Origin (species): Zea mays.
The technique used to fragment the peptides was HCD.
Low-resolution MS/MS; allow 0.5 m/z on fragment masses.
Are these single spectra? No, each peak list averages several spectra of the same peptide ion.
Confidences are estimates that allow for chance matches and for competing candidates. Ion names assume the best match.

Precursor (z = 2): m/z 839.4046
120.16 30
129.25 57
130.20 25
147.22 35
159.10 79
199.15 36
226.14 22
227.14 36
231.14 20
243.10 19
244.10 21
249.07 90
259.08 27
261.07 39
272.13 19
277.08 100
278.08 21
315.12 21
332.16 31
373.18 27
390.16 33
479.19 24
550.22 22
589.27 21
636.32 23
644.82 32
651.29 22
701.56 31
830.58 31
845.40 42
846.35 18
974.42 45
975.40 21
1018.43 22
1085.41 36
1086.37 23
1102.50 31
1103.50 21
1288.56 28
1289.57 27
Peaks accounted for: 147.22 -> y1 +K; 261.07 -> y2 +N; 332.16 -> y3 +A; 479.19 -> y4 +F; 550.22 -> y5 +A; 651.29 -> y6 +T; 845.40 -> y8 +GH; 974.42 -> y9 +E; 1102.50 -> y10 +Q; 1288.56 -> y11 +W; 644.82 -> y11++; 701.56 -> y12++ +L; 277.08 -> b2 +EF; 390.16 -> b3 +L; 243.10 -> y2-H2O; 244.10 -> y2-NH3; 315.12 -> y3-NH3; 259.08 -> b2-H2O; 373.18 -> b3-NH3; 249.07 -> a2; 830.58 -> parent-H2O++; 120.16 -> immonium F; 159.10 -> immonium W; 846.35 -> y8 isotope; 975.40 -> y9 isotope; 1103.50 -> y10 isotope; 1289.57 -> y11 isotope
Putative peptide: EFLWQEGHTAFANK
Estimated confidence: 99%
Modifications: none
Theoretical neutral mass: 1676.7947 Da
Bond coverage: 11 of 13
Order taken from the database: E1-F2, G7-H8